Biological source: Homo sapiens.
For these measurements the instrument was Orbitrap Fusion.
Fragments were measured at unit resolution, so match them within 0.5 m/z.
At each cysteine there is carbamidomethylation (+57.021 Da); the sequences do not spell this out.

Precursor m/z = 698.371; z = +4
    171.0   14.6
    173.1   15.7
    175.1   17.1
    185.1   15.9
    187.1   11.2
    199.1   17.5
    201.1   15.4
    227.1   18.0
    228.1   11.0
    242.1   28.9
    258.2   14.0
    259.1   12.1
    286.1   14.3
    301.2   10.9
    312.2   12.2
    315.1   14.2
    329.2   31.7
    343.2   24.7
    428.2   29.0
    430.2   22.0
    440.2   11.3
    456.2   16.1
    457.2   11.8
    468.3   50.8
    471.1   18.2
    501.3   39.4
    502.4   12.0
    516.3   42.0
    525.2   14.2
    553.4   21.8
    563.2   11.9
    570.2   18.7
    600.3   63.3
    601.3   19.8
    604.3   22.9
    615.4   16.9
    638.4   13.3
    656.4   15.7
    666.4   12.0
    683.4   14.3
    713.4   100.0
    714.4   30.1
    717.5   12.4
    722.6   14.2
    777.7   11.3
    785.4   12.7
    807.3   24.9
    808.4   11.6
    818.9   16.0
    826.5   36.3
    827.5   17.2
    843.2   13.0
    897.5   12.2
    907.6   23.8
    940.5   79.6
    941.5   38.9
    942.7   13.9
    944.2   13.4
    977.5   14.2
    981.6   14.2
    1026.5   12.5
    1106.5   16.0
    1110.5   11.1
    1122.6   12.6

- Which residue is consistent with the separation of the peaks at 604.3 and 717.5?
  The spacing of 113.2 matches leucine or isoleucine (L/I), whose residue mass is 113.1.

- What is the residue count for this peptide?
  A total of 24 residues.

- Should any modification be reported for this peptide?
  Yes, namely a heavy SILAC label on K1, a heavy SILAC label on K20 and a heavy SILAC label on K24.

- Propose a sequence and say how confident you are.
  1) K[+8.0142]SLPEEDVAEIQHAEEFLIK[+8.0142]PESK[+8.0142], probability 99%

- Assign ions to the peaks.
  y2 242.1 | y4 468.3 | y5 604.3 | y6 717.5 | y12(2+) 722.6 | y21(3+) 818.9 | b5 563.2 | b7 807.3 | y12-H2O(2+) 713.4 | y14(2+) or b15(2+) 843.2 | b16(2+) or y15(2+) 907.6 | y8 or b9 977.5 | y9 or b10 1106.5 | b7 M+1 808.4

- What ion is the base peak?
  For m/z 713.4, the assignment is y12-H2O(2+): the last 12 residues (HAEEFLIKPESK), charge 2+ after loss of water.

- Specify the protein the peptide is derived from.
  H/ACA ribonucleoprotein complex subunit DKC1 (DKC1, O60832), residues 20 to 43.